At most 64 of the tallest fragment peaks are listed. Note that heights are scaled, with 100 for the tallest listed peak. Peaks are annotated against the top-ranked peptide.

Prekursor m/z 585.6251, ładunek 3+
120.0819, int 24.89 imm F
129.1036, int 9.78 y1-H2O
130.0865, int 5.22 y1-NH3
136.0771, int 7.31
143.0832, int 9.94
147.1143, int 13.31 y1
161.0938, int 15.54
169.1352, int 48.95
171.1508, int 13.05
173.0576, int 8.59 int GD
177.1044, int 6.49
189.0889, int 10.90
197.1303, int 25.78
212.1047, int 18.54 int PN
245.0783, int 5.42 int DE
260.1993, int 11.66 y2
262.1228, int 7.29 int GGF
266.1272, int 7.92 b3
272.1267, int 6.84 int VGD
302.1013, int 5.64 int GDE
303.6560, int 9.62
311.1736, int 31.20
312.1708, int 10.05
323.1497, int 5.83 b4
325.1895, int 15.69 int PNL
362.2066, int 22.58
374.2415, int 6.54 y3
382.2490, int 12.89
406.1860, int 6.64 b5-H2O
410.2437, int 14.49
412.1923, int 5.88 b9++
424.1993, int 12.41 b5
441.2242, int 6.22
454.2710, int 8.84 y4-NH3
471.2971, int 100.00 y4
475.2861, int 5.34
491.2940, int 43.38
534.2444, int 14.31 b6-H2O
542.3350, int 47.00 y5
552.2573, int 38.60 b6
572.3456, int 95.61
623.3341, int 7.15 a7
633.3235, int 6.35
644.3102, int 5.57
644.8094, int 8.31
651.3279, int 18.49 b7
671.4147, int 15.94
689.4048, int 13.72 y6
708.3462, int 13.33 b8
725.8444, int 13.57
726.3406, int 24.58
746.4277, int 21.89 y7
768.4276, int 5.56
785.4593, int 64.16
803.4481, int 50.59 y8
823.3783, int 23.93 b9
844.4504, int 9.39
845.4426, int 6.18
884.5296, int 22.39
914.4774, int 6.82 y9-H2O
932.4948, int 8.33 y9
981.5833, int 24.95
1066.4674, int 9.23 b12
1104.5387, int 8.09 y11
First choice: AGHGTQVGDEGGFAPNLK, 99%
Modifications: none
Chemical formula: C75H115N23O26
Calculated mass: 1753.8384 Da
Explained intensity: 49%
Backbone bonds with an ion: 15 of 17
Observed mass: 1753.853 Da
Apparently also in the isolation window: STPVNVPISQK (2+), giving 189.0889 = b2, 362.2066 = y3, 572.3456 = y5, 671.4147 = y6, 785.4593 = y7, 884.5296 = y8, 981.5833 = y9

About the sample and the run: Enzyme: trypsin. Fragment spectra were generated by HCD and measured on Orbitrap Fusion Lumos.